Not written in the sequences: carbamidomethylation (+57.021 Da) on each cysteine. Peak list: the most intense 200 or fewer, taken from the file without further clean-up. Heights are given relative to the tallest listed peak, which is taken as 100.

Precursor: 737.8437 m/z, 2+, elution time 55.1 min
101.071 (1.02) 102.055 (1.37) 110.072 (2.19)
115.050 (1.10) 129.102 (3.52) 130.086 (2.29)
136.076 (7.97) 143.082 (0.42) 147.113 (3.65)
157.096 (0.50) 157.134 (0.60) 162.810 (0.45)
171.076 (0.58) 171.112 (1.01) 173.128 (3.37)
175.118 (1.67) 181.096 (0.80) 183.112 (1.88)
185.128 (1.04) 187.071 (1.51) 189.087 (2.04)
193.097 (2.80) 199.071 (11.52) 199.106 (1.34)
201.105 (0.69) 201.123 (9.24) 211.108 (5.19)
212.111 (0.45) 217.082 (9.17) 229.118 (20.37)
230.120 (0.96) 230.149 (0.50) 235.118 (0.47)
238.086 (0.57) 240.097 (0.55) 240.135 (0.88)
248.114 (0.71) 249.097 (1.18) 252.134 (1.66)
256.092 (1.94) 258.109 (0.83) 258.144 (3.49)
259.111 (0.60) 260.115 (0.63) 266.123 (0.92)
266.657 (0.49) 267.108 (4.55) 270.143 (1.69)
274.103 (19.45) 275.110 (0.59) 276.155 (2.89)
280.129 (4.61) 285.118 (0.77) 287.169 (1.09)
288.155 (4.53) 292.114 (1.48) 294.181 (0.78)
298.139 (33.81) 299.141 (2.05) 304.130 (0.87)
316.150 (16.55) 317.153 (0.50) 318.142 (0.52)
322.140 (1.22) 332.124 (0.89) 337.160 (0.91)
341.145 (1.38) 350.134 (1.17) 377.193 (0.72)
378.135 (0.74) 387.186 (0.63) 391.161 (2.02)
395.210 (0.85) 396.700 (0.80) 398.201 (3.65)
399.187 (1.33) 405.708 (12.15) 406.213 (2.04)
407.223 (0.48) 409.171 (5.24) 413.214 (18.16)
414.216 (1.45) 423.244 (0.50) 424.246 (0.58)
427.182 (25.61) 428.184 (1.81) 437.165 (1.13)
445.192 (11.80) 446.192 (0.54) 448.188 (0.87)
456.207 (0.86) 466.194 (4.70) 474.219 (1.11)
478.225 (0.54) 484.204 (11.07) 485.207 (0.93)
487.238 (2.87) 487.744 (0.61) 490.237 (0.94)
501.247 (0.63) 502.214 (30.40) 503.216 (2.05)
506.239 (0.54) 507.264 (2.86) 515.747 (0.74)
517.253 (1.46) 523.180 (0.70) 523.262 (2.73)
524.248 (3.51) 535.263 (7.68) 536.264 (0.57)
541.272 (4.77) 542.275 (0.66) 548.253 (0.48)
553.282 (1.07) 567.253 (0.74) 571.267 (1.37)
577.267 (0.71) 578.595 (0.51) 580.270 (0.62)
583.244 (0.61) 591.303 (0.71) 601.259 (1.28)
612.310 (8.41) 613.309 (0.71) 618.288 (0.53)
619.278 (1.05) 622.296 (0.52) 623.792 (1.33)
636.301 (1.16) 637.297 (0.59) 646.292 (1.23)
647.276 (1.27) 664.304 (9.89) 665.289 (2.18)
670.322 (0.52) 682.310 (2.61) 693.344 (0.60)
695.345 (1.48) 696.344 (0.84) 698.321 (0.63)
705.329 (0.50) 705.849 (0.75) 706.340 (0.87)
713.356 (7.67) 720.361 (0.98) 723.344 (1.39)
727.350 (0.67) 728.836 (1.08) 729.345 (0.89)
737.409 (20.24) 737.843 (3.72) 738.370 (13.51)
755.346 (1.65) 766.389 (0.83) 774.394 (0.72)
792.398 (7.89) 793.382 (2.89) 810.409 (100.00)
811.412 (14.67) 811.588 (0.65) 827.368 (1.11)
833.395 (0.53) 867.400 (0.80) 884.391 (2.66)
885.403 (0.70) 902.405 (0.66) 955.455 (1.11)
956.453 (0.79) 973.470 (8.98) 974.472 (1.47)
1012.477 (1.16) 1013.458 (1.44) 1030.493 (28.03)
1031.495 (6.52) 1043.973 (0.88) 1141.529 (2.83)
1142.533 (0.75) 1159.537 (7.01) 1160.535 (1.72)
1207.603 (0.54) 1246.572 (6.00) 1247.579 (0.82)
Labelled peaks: y1 +K 147.113; y2 +E 276.155; y3 +H 413.214; y4 +Q 541.272; y5 +A 612.310; y6 +T 713.356; y7 +P 810.409; y7(2+) 405.708; y8 +Y 973.470; y8(2+) 487.238; y9 +G 1030.493; y9(2+) 515.747; y10 +E 1159.537; y10(2+) 580.270; y11 +S 1246.572; y11(2+) 623.792; b2 +[Formyl]-SL 229.118; b3 +S 316.150; b4 +E 445.192; b5 +G 502.214; y1-H2O 129.102; y1-NH3 130.086; y2-H2O 258.144; y4-H2O 523.262; y4-NH3 524.248; y6-H2O 695.345; y7-H2O 792.398; y7-NH3 793.382; y7-H2O(2+) 396.700; y8-H2O 955.455; y9-H2O 1012.477; y9-NH3 1013.458; y10-H2O 1141.529; y10-H2O(2+) 571.267; b2-H2O 211.108; b3-H2O 298.139; b4-H2O 427.182; b5-H2O 484.204; a2 201.123; a3 288.155; a5 474.219; p-H2O(2+) 728.836; p(2+) 737.843; int. PT-CO 171.112; int. PT-H2O 181.096; int. EG 187.071; int. SE-CO 189.087; int. SE-H2O 199.071; int. PT 199.106; int. SE 217.082; int. HE-H2O 249.097; int. PTA-H2O 252.134; int. SEG-H2O 256.092; int. QH 266.123; int. HE 267.108; int. PTA 270.143; int. SEG 274.103; int. GYP 318.142; int. EGY-H2O 332.124; int. AQH 337.160; int. EGY 350.134; int. LSEG 387.186; int. PTAQ 398.201; int. SEGY 437.165; int. PTAQH 535.263; int. PTAQHE 664.304; immonium Q 101.071; immonium E 102.055; immonium H 110.072; immonium Y 136.076; b2-H2O iso1 212.111; b2 iso1 230.120; b3-H2O iso1 299.141; b3 iso1 317.153; y7(2+) iso1 406.213; y3 iso1 414.216; b4-H2O iso1 428.184; b4 iso1 446.192; b5-H2O iso1 485.207; y8(2+) iso1 487.744; b5 iso1 503.216; int. PTAQH iso1 536.264; y4 iso1 542.275; y5 iso1 613.309; y6-H2O iso1 696.344; p-H2O(2+) iso1 729.345; y7 iso1 811.412; y8-H2O iso1 956.453; y8 iso1 974.472; y9 iso1 1031.495; y10-H2O iso1 1142.533; y10 iso1 1160.535; y11 iso1 1247.579
Peptide candidates: {"[Formyl]-SLSEGYPTAQHEK": "80%", "S[Formyl]LSEGYPTAQHEK": "5%"}
The doubt is over which residue is modified.
Taxon: Mus musculus

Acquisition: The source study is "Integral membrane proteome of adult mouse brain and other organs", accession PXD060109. The sample was prepared from Mus musculus. Sample conditions: genotype: wild type; material: heart; extract: integral membrane fraction (carbonate-extracted); time: adult. Digestion protease: trypsin.